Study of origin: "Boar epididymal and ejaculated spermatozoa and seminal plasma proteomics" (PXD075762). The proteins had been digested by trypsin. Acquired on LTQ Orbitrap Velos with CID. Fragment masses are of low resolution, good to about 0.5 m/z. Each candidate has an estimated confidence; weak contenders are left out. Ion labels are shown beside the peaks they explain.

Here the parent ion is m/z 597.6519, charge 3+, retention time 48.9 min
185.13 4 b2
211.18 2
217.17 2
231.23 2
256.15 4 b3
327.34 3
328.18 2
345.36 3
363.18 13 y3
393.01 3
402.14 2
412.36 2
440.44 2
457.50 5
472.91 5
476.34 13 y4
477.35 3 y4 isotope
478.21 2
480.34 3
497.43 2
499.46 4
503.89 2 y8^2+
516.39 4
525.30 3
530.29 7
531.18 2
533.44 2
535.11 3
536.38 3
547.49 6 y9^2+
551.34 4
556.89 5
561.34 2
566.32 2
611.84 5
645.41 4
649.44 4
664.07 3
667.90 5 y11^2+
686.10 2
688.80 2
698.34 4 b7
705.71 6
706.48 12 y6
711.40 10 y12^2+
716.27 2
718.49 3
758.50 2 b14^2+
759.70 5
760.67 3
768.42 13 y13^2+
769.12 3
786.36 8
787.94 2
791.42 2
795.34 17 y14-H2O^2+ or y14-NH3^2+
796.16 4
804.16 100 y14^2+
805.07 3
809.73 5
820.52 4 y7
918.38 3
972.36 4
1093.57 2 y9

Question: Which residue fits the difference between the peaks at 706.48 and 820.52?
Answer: Here the gap is 114.04, a match for asparagine (N) with its residue mass of 114.04.

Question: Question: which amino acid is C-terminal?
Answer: Arginine, symbol R.

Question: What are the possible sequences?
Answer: AIANSLKSWNETLSTR
Est. probability: 99%

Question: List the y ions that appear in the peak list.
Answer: y3, y4, y6, y7, y8, y9, y11, y12, y13 and y14.